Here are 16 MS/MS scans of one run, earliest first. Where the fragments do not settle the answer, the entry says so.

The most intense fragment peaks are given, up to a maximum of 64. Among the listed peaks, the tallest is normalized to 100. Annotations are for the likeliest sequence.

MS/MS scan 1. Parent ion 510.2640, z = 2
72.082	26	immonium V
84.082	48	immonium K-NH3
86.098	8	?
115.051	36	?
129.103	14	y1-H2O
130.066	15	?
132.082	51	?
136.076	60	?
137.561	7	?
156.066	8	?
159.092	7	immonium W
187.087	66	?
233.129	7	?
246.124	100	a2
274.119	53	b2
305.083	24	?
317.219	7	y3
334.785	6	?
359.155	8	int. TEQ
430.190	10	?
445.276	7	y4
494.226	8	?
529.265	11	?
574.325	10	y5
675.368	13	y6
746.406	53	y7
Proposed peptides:
- SWATEQVAK | 0.99
Elemental formula: C45H70N12O15
Organism: Sordaria macrospora

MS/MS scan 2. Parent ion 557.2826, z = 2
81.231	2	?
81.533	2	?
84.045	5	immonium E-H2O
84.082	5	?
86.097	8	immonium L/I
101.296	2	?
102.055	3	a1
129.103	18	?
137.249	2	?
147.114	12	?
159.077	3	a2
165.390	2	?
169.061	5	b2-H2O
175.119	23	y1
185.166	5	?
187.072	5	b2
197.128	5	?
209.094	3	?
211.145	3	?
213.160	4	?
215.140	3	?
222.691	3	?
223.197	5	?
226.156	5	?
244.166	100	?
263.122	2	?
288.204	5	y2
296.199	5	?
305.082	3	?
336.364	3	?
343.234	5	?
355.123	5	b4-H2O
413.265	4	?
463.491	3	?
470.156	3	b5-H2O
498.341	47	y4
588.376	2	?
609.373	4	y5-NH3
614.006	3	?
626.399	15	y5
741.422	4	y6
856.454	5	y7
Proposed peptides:
- EGADDQPILR | 0.99
Elemental formula: C46H76N14O18
Organism: Sordaria macrospora

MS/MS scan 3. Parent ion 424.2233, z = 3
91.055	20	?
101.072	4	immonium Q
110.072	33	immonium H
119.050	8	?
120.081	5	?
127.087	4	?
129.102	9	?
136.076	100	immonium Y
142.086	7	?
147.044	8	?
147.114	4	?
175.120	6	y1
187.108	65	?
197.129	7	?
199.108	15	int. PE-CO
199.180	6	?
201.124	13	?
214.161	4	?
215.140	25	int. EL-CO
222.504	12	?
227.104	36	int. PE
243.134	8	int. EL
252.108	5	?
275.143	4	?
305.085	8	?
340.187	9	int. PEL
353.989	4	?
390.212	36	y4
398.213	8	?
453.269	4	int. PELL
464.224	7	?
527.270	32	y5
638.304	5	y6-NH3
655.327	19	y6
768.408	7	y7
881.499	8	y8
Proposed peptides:
- YPELLQHGSAR | 0.99
Elemental formula: C56H87N17O17
Organism: Sordaria macrospora

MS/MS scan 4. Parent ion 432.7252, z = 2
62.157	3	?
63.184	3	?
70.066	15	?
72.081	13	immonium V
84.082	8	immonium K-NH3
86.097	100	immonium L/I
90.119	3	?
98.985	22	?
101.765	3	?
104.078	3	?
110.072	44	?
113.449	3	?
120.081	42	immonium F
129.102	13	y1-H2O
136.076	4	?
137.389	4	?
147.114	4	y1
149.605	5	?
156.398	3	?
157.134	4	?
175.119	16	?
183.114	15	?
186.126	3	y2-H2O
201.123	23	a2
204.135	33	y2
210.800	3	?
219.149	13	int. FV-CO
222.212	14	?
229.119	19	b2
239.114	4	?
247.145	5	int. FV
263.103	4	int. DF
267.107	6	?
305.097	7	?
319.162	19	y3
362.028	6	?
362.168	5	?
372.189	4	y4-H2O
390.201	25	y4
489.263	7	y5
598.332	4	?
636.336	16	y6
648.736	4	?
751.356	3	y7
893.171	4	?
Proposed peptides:
- LDFVADGK | 0.90
Elemental formula: C39H61N9O13
Organism: Sordaria macrospora

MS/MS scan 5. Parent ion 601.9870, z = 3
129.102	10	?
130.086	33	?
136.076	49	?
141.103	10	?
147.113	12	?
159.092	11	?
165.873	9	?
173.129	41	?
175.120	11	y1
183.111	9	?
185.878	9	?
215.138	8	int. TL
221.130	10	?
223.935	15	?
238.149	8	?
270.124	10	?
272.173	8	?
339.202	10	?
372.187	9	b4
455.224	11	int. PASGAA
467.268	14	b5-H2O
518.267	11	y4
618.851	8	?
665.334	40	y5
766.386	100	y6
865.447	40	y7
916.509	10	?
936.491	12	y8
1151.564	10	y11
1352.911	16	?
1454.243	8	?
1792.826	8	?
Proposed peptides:
- AAQTLPASGAAVTFNTQR | 0.90
Elemental formula: C77H126N24O26
Organism: Sordaria macrospora

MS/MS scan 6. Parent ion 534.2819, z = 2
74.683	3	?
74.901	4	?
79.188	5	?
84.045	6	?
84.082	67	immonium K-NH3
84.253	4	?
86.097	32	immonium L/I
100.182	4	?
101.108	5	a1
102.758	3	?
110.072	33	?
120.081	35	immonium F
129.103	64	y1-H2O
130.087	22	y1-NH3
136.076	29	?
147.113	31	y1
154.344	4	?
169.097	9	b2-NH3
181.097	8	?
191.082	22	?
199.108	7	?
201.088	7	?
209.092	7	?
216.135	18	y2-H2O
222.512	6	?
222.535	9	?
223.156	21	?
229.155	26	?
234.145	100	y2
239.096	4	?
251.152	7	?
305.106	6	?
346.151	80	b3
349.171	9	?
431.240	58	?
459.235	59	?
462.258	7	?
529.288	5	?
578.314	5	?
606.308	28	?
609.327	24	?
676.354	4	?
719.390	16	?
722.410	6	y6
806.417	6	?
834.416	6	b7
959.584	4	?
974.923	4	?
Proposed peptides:
- KGC[Carbamidomethyl]DFLISK | 0.90
Elemental formula: C47H78N12O14S
Organism: Sordaria macrospora

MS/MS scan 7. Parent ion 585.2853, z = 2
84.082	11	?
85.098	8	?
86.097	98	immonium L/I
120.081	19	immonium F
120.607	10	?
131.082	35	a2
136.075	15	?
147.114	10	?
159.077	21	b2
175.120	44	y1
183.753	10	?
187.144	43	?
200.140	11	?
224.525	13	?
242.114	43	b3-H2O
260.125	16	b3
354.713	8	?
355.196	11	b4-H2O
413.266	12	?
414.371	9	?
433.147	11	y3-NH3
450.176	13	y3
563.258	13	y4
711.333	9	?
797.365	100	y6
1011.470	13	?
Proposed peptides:
- SATISFLC[Carbamidomethyl]DR | 0.99
Elemental formula: C49H80N14O17S
Organism: Sordaria macrospora

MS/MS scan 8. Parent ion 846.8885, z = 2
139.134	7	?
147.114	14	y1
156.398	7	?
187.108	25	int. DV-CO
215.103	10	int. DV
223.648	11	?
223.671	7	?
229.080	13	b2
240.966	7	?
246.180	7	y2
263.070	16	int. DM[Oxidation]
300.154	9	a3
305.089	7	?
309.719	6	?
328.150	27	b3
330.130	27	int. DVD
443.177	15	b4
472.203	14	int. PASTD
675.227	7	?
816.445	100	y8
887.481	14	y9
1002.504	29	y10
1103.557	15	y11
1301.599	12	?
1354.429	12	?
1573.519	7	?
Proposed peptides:
- [Acetyl]-ADVDM[Oxidation]TDAPASTDVVK | 0.99
Elemental formula: C69H113N17O30S
Organism: Sordaria macrospora

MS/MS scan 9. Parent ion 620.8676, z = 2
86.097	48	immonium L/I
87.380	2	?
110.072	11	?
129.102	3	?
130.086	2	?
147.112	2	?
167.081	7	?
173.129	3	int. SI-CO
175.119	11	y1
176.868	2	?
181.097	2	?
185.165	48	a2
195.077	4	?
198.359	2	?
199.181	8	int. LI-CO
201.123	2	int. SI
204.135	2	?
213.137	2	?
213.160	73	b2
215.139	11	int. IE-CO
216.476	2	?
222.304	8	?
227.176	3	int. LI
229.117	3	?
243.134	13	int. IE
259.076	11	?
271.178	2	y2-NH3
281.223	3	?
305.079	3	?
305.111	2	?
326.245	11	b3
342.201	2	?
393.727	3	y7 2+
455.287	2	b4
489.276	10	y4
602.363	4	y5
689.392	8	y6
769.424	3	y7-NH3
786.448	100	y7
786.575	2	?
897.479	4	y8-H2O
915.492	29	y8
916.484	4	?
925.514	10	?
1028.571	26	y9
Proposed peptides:
- VLIEPSINSIR | 0.99
Elemental formula: C55H97N15O17
Organism: Sordaria macrospora

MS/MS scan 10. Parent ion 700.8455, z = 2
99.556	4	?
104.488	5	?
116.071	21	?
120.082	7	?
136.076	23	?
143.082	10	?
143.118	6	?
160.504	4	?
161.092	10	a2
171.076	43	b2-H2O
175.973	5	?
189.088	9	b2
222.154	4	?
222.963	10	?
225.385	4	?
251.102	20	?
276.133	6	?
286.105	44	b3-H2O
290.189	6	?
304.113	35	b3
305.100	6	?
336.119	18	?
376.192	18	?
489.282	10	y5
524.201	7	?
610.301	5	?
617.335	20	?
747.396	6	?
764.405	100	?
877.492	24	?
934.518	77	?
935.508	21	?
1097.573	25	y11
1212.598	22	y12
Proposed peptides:
- STDSTSPHVGSAVR | 0.60

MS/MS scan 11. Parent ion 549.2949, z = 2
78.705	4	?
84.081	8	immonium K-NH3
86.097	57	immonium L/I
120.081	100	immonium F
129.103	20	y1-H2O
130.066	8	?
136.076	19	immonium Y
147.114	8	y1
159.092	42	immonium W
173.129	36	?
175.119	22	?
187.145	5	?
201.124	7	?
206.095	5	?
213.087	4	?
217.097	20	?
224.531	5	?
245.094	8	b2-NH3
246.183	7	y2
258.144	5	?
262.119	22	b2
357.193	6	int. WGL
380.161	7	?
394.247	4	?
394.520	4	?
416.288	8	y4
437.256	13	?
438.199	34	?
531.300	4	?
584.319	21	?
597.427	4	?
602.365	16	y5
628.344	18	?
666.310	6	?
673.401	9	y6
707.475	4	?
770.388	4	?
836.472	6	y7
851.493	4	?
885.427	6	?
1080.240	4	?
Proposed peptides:
- FNYAWGLVK | 0.99
Elemental formula: C55H76N12O12
Organism: Sordaria macrospora

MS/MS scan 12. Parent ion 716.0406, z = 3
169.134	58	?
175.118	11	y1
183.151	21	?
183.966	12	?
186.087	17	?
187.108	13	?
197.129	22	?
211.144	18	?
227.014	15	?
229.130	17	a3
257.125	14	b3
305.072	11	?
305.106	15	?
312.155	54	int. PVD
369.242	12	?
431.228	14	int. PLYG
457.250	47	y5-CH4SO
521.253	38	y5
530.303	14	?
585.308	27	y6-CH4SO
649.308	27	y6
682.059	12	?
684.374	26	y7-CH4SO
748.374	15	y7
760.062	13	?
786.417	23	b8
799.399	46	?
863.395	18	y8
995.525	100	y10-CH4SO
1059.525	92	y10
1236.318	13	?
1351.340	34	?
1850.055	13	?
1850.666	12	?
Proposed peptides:
- AGQPLYGVSTLPVDVQGM[Oxidation]AAR | 0.90
Elemental formula: C93H152N26O30S
Organism: Sordaria macrospora

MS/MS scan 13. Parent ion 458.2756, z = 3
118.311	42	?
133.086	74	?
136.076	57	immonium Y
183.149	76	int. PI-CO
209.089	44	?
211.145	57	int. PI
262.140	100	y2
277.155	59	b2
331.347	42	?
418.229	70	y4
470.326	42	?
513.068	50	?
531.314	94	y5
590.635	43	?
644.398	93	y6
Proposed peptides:
- LYEPILLLGVDK | 0.90
Elemental formula: C66H109N13O18
Organism: Sordaria macrospora

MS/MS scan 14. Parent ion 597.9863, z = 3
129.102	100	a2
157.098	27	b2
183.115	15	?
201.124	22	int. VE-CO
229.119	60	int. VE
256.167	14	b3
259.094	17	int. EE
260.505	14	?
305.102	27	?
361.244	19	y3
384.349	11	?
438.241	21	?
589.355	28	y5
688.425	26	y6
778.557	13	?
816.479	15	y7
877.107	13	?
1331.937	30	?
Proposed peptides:
- GVVEEVDFTQVVETLK | 0.90
Elemental formula: C80H130N18O28
Organism: Sordaria macrospora

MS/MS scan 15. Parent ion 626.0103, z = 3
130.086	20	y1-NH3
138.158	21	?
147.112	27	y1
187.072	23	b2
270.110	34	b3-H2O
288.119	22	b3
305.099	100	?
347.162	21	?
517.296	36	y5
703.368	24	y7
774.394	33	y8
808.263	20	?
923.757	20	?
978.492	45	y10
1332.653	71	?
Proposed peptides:
- DATIVLSVVGFAADGEALK | 0.90
Elemental formula: C84H138N20O28
Organism: Sordaria macrospora

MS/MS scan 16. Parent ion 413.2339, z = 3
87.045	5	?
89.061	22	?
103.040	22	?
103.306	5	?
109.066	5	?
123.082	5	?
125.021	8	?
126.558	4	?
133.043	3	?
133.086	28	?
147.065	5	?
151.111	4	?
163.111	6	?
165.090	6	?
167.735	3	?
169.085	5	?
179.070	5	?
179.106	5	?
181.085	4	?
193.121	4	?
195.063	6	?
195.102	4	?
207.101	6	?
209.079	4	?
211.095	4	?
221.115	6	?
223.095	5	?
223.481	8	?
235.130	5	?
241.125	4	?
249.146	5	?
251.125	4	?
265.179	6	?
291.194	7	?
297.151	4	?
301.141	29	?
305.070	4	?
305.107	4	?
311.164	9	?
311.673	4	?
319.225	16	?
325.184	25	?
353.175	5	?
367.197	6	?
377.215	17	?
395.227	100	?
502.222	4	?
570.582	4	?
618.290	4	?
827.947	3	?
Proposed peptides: unknown

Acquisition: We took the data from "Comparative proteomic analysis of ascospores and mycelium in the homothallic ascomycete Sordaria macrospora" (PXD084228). The biological source of the sample is Sordaria macrospora. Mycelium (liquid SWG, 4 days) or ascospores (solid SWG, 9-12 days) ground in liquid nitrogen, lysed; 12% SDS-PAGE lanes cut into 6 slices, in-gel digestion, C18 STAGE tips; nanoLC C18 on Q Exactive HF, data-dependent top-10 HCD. The sample: genotype: wild type; medium: SWG medium. Cleavage enzyme: trypsin. Tandem mass spectra were obtained on Q Exactive HF by means of HCD fragmentation.